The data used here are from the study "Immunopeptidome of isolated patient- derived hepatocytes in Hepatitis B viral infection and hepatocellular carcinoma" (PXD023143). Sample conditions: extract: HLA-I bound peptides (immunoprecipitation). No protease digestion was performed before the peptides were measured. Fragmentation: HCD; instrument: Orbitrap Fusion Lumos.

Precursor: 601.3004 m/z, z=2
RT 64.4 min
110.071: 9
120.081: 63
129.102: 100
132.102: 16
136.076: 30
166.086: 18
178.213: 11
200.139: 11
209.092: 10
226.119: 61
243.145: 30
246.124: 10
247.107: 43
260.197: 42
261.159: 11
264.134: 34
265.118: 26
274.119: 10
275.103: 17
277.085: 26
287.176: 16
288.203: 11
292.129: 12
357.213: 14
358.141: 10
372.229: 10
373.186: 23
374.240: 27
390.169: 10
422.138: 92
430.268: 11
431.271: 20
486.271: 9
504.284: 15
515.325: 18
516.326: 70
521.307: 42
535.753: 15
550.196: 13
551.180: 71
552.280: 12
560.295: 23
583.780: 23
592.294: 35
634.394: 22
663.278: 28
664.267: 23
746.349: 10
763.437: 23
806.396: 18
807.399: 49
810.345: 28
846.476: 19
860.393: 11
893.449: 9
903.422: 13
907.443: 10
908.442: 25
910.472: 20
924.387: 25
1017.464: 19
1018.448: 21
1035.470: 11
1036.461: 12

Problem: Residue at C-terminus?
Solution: Leucine or isoleucine, written L/I.

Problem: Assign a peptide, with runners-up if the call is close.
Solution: QYM(ox)ELFNKI (prob. 99%)

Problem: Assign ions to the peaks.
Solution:
132.102	y1
260.197	y2
374.240	y3
521.307	y4
261.159	y4++
634.394	y5
763.437	y6
910.472	y7
292.129	b2
535.753	b8++
357.213	y3-NH3
504.284	y4-NH3
846.476	y7-CH4SO
893.449	y7-NH3
274.119	b2-H2O
275.103	b2-NH3
422.138	b3-NH3
550.196	b4-H2O
551.180	b4-NH3
663.278	b5-H2O
664.267	b5-NH3
810.345	b6-H2O
924.387	b7-H2O
264.134	a2
592.294	precursor-H2O++
243.145	int(NK)
277.085	int(M(ox)E)
390.169	int(M(ox)EL)
120.081	Imm-F
136.076	Imm-Y

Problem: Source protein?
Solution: Mediator of RNA polymerase II transcription subunit 20 (MED20, Q9H944), residues 192 to 200.

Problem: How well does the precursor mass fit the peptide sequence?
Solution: Error +1.1 ppm vs. calculated m/z 601.2997.

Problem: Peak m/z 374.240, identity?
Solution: The ion y3 gives the peak at m/z 374.240; it corresponds to the last 3 residues (NKI), charge 1+.

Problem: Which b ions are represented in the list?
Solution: b2 and b8.